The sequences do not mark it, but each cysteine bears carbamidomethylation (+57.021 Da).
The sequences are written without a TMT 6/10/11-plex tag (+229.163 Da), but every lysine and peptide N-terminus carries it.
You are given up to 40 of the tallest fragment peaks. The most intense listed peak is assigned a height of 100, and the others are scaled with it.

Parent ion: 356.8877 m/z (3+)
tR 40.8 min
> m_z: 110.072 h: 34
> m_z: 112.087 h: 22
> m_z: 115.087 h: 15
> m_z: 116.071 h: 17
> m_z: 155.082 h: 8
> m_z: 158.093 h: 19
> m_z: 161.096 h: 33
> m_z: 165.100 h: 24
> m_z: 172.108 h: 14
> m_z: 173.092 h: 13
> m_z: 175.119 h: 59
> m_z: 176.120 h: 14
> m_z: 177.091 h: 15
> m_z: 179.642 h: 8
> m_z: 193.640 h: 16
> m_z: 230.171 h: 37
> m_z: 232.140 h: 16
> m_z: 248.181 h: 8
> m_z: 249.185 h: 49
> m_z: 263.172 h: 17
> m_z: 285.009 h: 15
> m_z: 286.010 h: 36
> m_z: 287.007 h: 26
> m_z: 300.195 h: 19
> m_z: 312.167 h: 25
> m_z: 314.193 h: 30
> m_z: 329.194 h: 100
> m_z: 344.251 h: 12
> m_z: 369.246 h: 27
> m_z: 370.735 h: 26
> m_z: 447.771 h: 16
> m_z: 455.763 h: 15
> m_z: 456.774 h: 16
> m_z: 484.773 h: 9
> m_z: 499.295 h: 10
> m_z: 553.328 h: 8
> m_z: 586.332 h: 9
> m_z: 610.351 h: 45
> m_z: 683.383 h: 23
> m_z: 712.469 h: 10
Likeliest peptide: RGSPLPGR
Confidence: likely
Precursor neutral mass: 1067.641 Da
Labelled peaks: 329.194: y3 | 175.119: y1 | 610.351: b4-NH3 | 230.171: whole tag | 314.193: b4²⁺ | 370.735: b5²⁺ | 312.167: y3-NH3 | 165.100: y3²⁺ | 683.383: y7 | 112.087: immonium R-NH3 | 158.093: y1-NH3 | 193.640: b1²⁺ | 447.771: b7²⁺ | 232.140: y2 | 176.120: y1 M+1 | 155.082: internal PG

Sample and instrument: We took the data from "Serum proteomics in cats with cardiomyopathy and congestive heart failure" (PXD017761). organism=Felis catus. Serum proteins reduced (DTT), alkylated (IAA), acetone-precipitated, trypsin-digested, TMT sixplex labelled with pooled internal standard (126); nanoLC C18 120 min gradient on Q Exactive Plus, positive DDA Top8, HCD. Experimental condition: material: serum. Digest: trypsin.